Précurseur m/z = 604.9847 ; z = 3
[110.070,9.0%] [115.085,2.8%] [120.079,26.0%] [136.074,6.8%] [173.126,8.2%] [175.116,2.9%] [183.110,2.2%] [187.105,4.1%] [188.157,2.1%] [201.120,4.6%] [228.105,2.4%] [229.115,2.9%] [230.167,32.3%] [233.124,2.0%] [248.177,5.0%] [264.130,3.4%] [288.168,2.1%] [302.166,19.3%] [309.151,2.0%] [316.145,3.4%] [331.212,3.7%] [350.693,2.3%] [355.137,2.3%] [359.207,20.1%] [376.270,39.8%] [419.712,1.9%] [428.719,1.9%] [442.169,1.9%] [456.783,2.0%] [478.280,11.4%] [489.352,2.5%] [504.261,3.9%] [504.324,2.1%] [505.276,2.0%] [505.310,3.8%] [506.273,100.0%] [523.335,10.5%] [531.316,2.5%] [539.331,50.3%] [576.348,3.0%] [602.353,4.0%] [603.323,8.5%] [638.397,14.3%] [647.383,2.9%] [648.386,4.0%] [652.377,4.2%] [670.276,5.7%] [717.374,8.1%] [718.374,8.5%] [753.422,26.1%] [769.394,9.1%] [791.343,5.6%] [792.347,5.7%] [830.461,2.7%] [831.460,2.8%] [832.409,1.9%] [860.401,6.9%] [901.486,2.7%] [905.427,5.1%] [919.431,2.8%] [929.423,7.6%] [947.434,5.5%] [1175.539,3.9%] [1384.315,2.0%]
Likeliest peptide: [+229.1629]-EFPPC[+57.0215]SIDVYK[+229.1629] (0.99)
PTMs: a TMT 6/10/11-plex tag on the N-terminus, carbamidomethylation on C5 and a TMT 6/10/11-plex tag on K11; Monoisotopic mass: 1811.9534 Da; Explained intensity: 71%; Cleavages seen: 9 of 10; Species: Mus musculus
Explained peaks:
  376.270 y1
  539.331 y2
  638.397 y3
  753.422 y4
  359.207 b1
  506.273 b2
  603.323 b3
  860.401 b5
  947.434 b6
  1175.539 b8
  929.423 b6-H2O
  331.212 a1
  478.280 a2
  832.409 a5
  173.126 int. SI-CO
  183.110 int. SI-H2O
  201.120 int. SI
  229.115 int. ID
  316.145 int. SID
  355.137 int. PPC[+57.0215]
  442.169 int. PPC[+57.0215]S
  670.276 int. PPC[+57.0215]SID
  120.079 F immonium
  136.074 Y immonium
  230.167 tag ion

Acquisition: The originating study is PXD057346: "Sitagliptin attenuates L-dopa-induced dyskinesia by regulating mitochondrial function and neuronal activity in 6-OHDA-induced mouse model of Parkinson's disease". Species: Mus musculus. The sample: run type: fraction series; material: striatum; mixed conditions: vehicle + L-dopa and sitagliptin + L-dopa; fraction: fraction 01. The peptides come from proteins digested with trypsin. Acquisition: HCD on Orbitrap Exploris 240.